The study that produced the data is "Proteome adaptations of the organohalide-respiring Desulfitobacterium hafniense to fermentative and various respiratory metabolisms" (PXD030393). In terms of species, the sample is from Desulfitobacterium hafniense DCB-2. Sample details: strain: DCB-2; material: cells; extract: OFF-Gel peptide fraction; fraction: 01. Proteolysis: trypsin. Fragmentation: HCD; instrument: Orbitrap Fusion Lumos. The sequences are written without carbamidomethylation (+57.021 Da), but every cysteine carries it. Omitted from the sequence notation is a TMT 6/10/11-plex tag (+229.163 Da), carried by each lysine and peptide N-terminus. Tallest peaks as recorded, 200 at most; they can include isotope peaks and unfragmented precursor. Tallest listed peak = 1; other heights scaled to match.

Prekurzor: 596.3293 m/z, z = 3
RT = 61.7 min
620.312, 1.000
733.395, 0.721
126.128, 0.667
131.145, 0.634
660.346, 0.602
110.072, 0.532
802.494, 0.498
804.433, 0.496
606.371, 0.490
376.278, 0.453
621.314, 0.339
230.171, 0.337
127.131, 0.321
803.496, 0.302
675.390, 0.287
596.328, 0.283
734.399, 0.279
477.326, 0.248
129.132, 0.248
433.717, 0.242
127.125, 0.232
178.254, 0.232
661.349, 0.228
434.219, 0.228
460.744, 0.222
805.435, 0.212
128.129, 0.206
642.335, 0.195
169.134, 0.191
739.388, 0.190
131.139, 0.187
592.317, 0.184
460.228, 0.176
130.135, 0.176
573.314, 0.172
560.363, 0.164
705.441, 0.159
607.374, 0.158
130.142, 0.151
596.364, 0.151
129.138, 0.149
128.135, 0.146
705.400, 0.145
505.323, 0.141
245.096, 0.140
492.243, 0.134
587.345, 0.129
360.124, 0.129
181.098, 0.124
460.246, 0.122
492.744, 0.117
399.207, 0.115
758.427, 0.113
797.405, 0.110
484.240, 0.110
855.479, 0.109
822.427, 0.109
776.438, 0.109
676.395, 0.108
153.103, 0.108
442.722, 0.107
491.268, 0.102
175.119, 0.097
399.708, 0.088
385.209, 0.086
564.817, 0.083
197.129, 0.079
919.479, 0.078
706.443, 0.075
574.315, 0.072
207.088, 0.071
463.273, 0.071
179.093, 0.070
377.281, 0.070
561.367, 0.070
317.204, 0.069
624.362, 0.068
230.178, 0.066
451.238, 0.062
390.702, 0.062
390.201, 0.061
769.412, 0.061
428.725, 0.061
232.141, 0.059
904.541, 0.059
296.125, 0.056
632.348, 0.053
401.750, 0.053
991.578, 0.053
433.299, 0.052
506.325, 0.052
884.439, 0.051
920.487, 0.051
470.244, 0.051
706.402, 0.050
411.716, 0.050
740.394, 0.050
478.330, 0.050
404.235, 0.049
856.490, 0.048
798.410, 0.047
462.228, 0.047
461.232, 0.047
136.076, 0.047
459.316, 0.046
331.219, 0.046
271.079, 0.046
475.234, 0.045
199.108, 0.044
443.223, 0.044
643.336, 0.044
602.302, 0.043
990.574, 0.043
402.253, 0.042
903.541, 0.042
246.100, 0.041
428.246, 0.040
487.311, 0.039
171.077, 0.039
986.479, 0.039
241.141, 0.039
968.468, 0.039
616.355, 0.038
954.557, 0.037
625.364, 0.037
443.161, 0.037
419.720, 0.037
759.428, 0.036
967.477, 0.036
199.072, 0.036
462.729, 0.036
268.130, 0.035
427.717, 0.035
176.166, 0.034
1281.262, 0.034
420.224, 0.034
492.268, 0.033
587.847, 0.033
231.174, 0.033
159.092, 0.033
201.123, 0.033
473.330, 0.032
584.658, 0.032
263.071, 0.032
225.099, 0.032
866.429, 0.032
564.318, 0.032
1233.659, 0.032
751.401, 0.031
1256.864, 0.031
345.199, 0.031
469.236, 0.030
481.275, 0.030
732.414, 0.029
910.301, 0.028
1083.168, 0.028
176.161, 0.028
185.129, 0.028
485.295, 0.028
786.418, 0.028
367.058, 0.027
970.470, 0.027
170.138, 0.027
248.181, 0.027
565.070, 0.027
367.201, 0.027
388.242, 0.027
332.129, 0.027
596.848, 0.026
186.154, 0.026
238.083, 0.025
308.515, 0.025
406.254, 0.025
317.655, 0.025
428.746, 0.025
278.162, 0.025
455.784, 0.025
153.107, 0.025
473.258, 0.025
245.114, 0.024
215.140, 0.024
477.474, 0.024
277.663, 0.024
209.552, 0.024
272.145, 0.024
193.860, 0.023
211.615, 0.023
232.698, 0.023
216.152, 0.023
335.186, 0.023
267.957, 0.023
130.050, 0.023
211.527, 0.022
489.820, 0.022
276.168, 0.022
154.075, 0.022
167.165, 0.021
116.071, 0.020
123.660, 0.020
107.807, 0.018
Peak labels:
  376.278 y1 +K
  505.323 y2 +E
  606.371 y3 +T
  705.441 y4 +V
  802.494 y5 +P
  401.750 y5++
  903.541 y6 +T
  990.574 y7 +S
  564.318 y8++ +H
  345.199 b1 +D
  460.228 b2 +D
  573.314 b3 +I
  660.346 b4 +S
  797.405 b5 +H
  399.207 b5++
  884.439 b6 +S
  442.722 b6++
  487.311 y2-H2O
  642.335 b4-H2O
  390.201 b5-H2O++
  866.429 b6-H2O
  433.717 b6-H2O++
  967.477 b7-H2O
  484.240 b7-H2O++
  317.204 a1
  632.348 a4
  769.412 a5
  596.328 p+++
  385.209 int. STPV
  110.072 immonium H
  230.171 intact tag
  126.128 reporter
  127.125 reporter
  127.131 reporter
  128.129 reporter
  128.135 reporter
  129.132 reporter
  129.138 reporter
  130.135 reporter
  130.142 reporter
  131.139 reporter
  131.145 reporter
  231.174 intact tag isotope
  377.281 y1 isotope
  390.702 b5-H2O++ isotope
  399.708 b5++ isotope
  402.253 y5++ isotope
  434.219 b6-H2O++ isotope
  443.223 b6++ isotope
  461.232 b2 isotope
  506.325 y2 isotope
  574.315 b3 isotope
  607.374 y3 isotope
  643.336 b4-H2O isotope
  661.349 b4 isotope
  706.443 y4 isotope
  798.410 b5 isotope
  803.496 y5 isotope
  991.578 y7 isotope
Interpretation: DDISHSTPVTEK
P(correct): 0.99
Other contenders: nothing close
Elemental formula: C71[13C]8H129N17[15N]2O27; Theoretical neutral mass: 1785.9514 Da; Bonds covered: 11 of 11; Protein match: Reductive dehalogenase (Dhaf_0713, B8FVZ1); Location: 209-220; Protein's organism: Desulfitobacterium hafniense